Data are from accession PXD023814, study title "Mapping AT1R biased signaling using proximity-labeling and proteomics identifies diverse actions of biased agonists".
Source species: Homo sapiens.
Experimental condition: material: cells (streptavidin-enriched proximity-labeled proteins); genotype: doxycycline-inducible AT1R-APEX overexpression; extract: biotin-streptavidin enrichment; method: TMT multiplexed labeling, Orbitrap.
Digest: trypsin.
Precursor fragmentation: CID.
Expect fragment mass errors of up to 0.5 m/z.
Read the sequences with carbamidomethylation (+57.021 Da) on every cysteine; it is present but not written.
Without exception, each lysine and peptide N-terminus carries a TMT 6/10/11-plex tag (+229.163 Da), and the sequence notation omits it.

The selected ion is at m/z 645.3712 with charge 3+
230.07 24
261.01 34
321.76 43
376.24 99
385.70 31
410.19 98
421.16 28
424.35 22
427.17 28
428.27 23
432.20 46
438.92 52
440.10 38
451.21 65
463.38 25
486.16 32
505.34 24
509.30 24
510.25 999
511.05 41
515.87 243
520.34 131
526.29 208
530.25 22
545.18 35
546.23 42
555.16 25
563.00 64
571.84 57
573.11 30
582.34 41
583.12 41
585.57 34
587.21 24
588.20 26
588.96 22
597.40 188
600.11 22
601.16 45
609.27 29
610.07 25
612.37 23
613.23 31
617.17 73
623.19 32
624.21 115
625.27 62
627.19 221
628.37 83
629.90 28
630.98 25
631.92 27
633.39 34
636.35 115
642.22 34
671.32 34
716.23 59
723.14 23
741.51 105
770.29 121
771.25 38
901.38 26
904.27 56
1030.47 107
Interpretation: SLQLVMEYVPLGSLR, almost certain
PTMs: only the fixed ones
Molecular formula: C85[13C]4H149N20[15N]O24S
Calculated mass: 1933.0910 Da
Precursor mass error: +0.4 ppm
Explained intensity: 24%
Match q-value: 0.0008
From protein: Non-receptor tyrosine-protein kinase TYK2 (TYK2, P29597)
Organism: Homo sapiens
Annotation: 432.20 y4+ | 545.18 y5+ +L | 642.22 y6+ +P | 741.51 y7+ +V | 671.32 b4+ | 770.29 b5+ +V | 901.38 b6+ +M | 1030.47 b7+ +E | 515.87 b7++ | 597.40 b8++ +Y | 624.21 y6-H2O+ | 530.25 a3+ | 771.25 b5+ isotope